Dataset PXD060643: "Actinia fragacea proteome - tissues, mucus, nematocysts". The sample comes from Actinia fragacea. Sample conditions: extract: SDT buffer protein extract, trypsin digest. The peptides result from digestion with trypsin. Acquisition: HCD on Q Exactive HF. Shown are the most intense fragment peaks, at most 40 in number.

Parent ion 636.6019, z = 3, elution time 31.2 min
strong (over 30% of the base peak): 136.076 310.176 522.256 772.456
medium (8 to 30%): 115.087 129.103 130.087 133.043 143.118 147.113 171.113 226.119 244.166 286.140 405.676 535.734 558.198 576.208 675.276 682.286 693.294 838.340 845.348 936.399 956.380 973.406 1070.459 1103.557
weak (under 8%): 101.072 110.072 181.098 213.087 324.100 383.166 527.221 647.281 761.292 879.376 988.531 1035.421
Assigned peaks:
y1+ +K: 147.113
y2+ +Y: 310.176
y4+ +PD: 522.256
y5+ +C(cam): 682.286
y6+ +Y: 845.348
y7+ +Q: 973.406
y8+ +P: 1070.459
y8++: 535.734
b5+: 576.208
b6+ +V: 675.276
b7+ +Y: 838.340
y1-H2O+: 129.103
y1-NH3+: 130.087
y7-NH3+: 956.380
y8-NH3++: 527.221
b5-H2O+: 558.198
a6+: 647.281
internal PD: 213.087
internal PQ: 226.119
internal YC(cam): 324.100
internal PQYC(cam)PD: 761.292
imm(Q): 101.072
imm(C(cam)): 133.043
imm(Y): 136.076
Assignment: GDC(cam)KDVYPQYC(cam)PDYK 99%
Chemical formula: C83H118N20O28S2; Monoisotopic mass: 1906.7866 Da; Intensity explained: 70%; Cleavages seen: 9 of 14; Precursor neutral mass: 1906.784 Da; Specificity: one end was not made by the enzyme; Residues the ladder does not order: G1-D5, P12-D13